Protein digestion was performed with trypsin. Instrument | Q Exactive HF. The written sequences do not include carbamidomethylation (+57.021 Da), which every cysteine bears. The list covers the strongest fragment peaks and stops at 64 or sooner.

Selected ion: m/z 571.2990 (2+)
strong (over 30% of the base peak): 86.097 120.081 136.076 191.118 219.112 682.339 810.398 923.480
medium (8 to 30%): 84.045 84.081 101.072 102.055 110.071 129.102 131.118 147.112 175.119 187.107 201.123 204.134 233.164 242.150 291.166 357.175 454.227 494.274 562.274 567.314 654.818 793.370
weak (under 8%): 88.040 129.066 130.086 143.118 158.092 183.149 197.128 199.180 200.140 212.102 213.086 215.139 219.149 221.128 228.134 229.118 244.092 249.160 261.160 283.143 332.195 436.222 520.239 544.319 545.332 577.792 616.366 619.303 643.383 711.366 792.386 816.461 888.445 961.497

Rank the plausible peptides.
AFLQDLYSGK
Estimated probability: 0.99
Close rivals: none found

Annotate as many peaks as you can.
- 84.045: immonium Q-NH3
- 84.081: immonium K-NH3
- 86.097: immonium L/I
- 88.040: immonium D
- 101.072: immonium Q
- 120.081: immonium F
- 129.102: y1-H2O
- 130.086: y1-NH3
- 136.076: immonium Y
- 147.112: y1
- 187.107: y2-NH3
- 191.118: a2
- 201.123: int(DL-CO)
- 204.134: y2
- 219.112: b2
- 229.118: int(DL)
- 233.164: int(FL-CO)
- 242.150: int(LQ)
- 244.092: int(QD)
- 261.160: int(FL)
- 291.166: y3
- 332.195: b3
- 357.175: int(LQD)
- 436.222: y4-H2O
- 454.227: y4
- 520.239: int(QDLY)
- 567.314: y5
- 682.339: y6
- 792.386: y7-H2O
- 793.370: y7-NH3
- 810.398: y7
- 923.480: y8

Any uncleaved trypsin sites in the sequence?
No missed cleavages.